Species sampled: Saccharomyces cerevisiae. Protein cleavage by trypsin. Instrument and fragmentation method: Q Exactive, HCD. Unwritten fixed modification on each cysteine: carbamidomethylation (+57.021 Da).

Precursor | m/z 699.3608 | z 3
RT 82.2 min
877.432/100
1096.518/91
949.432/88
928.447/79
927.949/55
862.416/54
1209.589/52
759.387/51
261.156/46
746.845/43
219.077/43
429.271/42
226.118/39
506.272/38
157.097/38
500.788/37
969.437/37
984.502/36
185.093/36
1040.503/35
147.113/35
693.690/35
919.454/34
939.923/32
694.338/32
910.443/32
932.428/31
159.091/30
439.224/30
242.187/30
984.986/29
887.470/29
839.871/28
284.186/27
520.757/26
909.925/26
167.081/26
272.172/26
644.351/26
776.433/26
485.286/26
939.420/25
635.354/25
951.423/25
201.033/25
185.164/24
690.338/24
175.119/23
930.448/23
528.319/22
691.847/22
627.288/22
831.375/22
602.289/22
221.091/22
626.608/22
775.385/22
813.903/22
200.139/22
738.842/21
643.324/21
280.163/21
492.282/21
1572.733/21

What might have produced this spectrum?
1. KIESSVDKLFSSSCGPINK - firm, 99%

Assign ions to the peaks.
147.113 y(1)
261.156 y(2)
528.319 y(5)
775.385 y(7)
862.416 y(8)
949.432 y(9)
1096.518 y(10)
1209.589 y(11)
927.949 y(17)++
984.502 y(18)++
242.187 b(2)
644.351 b(6)
759.387 b(7)
887.470 b(8)
500.788 b(9)++
932.428 y(9)-NH3
492.282 b(9)-NH3++
693.690 parent-NH3+++
928.447 y(17)++ iso1

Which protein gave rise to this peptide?
Nucleolar protein 12 (NOP12, Q08208), residues 16 to 34.